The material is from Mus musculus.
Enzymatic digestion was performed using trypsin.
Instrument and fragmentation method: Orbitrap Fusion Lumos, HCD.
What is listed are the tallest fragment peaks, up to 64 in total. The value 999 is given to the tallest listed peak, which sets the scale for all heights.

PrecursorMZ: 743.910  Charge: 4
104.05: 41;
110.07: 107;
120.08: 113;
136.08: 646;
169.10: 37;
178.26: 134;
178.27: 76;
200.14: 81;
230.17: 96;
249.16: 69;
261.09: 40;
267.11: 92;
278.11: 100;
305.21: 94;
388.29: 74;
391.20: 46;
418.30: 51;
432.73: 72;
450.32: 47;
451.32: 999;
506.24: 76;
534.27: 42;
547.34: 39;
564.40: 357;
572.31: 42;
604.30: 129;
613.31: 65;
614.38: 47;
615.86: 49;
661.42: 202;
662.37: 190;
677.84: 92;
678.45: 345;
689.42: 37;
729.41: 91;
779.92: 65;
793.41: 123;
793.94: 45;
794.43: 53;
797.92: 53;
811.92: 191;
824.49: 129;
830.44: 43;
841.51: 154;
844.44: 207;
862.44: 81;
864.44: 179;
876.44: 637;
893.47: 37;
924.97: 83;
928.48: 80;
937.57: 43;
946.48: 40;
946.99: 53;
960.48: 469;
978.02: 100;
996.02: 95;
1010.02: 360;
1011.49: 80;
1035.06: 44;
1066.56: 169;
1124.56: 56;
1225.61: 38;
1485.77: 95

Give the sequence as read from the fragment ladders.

The neutral mass of the precursor (m/z 743.910, 4+) is 2971.611 Da.

y ions in order from the C-terminus, measured from water plus a proton (19.018):
y1 451.32: +432.30 = K(+304.21)
y2 564.40: +113.08 = L/I
y3 678.45: +114.05 = N
y4 841.51: +163.06 = Y
Taking the last y ion from MH+ leaves 2131.11 = a gap, not read here

The b ions, taken from the N-terminus, build up from a proton (1.007):
b1 418.30: +417.29 = L/I with the terminal +304.21
b2 547.34: +129.04 = E
b3 662.37: +115.03 = D
b4 793.41: +131.04 = M
b5 864.44: +71.03 = A
b6 1011.49: +147.05 = M(+15.99)
b7 1124.56: +113.07 = L/I
b8 1225.61: +101.05 = T
b10 1485.77: +260.16 = maybe F + L/I; order not shown

Between the cleavages of b 1485.77 and y 841.51, by the precursor mass: 646.35 = a gap, not read here

From these steps alone: (+304.21)-LEDMAM(+15.99)LT[gap 260.16][gap 646.35]YNLK(+304.21). Mass does not tell L from I, so L stands for either.

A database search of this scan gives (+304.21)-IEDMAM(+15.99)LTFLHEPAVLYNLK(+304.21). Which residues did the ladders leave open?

260.16: FL, 260.152 by calculation
646.35: HEPAVL, 646.344 by calculation
The peptide's calculated mass is 2971.605 Da.

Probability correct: 99%
What each peak is: 451.32 is y1 | 564.40 is y2 | 678.45 is y3 | 841.51 is y4 | 418.30 is b1 | 547.34 is b2 | 662.37 is b3 | 793.41 is b4 | 864.44 is b5 | 1011.49 is b6 | 1124.56 is b7 | 1225.61 is b8 | 1485.77 is b10 | 811.92 is b11++ | 876.44 is b12++ | 924.97 is b13++ | 960.48 is b14++ | 1010.02 is b15++ | 1066.56 is b16++ | 661.42 is y3-NH3 | 824.49 is y4-NH3 | 937.57 is y5-NH3 | 169.10 is int PA | 267.11 is int HE | 278.11 is int YN | 391.20 is int LYN | 104.05 is imm. M | 110.07 is imm. H | 120.08 is imm. F | 136.08 is imm. Y | 305.21 is intact tag